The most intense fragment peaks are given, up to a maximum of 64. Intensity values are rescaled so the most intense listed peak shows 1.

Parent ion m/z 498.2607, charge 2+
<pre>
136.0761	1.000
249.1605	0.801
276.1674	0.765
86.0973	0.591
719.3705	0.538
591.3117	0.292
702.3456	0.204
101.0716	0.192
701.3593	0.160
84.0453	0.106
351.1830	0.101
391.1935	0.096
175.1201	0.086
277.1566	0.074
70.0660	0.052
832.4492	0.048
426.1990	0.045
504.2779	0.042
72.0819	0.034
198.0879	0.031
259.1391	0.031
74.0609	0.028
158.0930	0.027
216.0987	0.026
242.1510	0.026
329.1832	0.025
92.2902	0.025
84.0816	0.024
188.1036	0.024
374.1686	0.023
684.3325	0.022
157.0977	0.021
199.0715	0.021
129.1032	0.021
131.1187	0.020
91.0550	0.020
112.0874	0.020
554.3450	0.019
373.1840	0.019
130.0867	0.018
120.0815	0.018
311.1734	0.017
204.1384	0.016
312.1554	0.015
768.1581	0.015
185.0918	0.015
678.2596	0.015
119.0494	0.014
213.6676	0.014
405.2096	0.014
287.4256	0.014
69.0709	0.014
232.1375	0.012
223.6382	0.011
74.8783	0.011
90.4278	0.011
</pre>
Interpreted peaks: y1 175.1201; y2 276.1674; y3 391.1935; y4 504.2779; y5 591.3117; y6 719.3705; y7 832.4492; b2 277.1566; b3 405.2096; y1-NH3 158.0930; y3-H2O 373.1840; y3-NH3 374.1686; y6-H2O 701.3593; y6-H2O++ 351.1830; b2-H2O 259.1391; b6-H2O 702.3456; a2 249.1605; int. QS-CO 188.1036; int. QS-H2O 198.0879; int. QS 216.0987; int. IQ 242.1510; int. IQS-H2O 311.1734; int. IQS 329.1832; imm T 74.0609; imm Q-NH3 84.0453; imm L/I 86.0973; imm Q 101.0716; imm R-NH3 112.0874; imm Y 136.0761
Interpretation: YIQSLDTR (0.99)
Calculated mass: 994.5084 Da | Precursor mass error: -1.5 ppm | Share of listed intensity explained: 91% | Bonds covered: 7 of 7 | Source protein: Geranylgeranyl transferase type-2 subunit beta (FUG_LOCUS425968, A0A679NGT3) | Position in protein: 21-28 | Taxon: Gibberella zeae | Residues the ladder does not order: none

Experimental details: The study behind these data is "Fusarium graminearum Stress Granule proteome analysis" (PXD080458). The sample material stems from Fusarium graminearum. The study characterises heat shock-induced stress granule-like structures in the wheat pathogen Fusarium graminearum, using purification followed by RNA-seq and proteomics. Proteins in the stress granule-enriched fraction were compared with whole-cell lysate under heat shock to find putative stress granule components, such as the mRNA export factor FgYra1. Conditions of this sample: extract: stress granule-enriched fraction. Digestion of the proteins employed trypsin. Acquired on Q Exactive.